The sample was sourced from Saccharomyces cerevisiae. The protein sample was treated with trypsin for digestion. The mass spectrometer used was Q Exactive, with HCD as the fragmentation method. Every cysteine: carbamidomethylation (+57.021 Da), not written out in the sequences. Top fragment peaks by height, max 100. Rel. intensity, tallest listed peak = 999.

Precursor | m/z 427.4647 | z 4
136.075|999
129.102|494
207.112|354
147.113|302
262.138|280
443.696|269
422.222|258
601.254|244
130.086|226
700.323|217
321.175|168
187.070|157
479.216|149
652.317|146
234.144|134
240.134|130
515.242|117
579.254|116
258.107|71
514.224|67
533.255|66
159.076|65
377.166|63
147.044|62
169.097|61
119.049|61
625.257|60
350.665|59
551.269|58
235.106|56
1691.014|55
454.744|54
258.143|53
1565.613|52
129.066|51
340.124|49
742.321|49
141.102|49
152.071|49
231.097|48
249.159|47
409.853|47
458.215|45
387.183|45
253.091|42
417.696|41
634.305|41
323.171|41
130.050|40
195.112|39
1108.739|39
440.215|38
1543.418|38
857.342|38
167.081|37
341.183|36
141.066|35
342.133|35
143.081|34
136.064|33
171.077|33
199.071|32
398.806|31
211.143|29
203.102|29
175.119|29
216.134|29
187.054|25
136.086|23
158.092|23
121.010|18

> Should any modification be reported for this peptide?
No, none to report.

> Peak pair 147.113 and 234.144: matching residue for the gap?
Gap of 87.031 observed, consistent with residue mass 87.032 for serine (S).

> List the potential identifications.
{"KEEAKPAATETETSSK": "99%"}

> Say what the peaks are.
{"147.113": "y1", "234.144": "y2", "321.175": "y3", "422.222": "y4", "551.269": "y5", "652.317": "y6", "258.143": "b2", "387.183": "b3", "458.215": "b4", "129.102": "y1-H2O", "130.086": "y1-NH3", "216.134": "y2-H2O", "203.102": "y4-NH3²⁺", "533.255": "y5-H2O", "634.305": "y6-H2O", "240.134": "b2-H2O", "440.215": "b4-H2O", "454.744": "b9-H2O²⁺", "341.183": "internal-PAAT"}

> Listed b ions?
b2, b3 and b4.